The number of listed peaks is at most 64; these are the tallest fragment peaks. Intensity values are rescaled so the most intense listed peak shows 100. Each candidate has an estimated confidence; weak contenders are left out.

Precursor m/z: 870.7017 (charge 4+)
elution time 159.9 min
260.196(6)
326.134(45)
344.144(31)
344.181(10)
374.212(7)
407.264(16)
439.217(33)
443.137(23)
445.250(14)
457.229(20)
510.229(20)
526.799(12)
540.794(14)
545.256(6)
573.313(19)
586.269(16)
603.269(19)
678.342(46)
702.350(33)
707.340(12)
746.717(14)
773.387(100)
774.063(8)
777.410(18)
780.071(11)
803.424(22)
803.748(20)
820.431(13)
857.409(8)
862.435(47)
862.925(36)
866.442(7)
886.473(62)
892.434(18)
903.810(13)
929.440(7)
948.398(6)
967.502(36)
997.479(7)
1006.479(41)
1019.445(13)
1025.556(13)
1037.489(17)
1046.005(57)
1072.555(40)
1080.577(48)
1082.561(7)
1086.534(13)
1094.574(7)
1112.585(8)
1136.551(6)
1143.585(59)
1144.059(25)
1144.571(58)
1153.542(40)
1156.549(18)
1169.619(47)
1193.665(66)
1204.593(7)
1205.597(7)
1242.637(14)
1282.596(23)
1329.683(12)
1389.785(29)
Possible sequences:
1) VQVQDHLFLIPVPHSSDTHSVAWLAEQAAQR (prob. 99%)
Modified residues: none
Chemical formula: C156H239N45O46
Error: +0.9 ppm
Intensity explained: 53%
Bond coverage: 17 of 30
From protein: Tonsoku-like protein (TONSL, Q96HA7)
Organism: Homo sapiens
Measured neutral mass: 3478.778 Da
Residues the ladder does not order: V1-H6, P11-V12, H14-H19, A29-R31
Annotated peaks: 374.212 = y3, 407.264 = int(IPVP), 445.250 = y4, 540.794 = b9(2+), 573.313 = y5, 702.350 = y6, 707.340 = b6, 746.717 = b20(3+), 773.387 = y7, 803.424 = b22(3+), 820.431 = b7, 866.442 = prec-NH3(4+), 886.473 = y8, 967.502 = b8, 997.479 = y18(2+), 1037.489 = y19-NH3(2+), 1046.005 = y19(2+), 1072.555 = y9, 1080.577 = b9, 1086.534 = y20-H2O(2+), 1143.585 = y10, 1144.059 = y21(2+), 1144.571 = y21(2+) isotope, 1193.665 = b10, 1242.637 = y11, 1329.683 = y12, 1389.785 = b12

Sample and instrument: The biological material was derived from Homo sapiens. Conditions of this sample: strain: K562; treatment: none (nuclear proteome); extract: nuclear extract, FASP digest; method: label-free, SAX fractionation; fraction: SAX pH 3. The protease used was trypsin. Fragmentation used: HCD.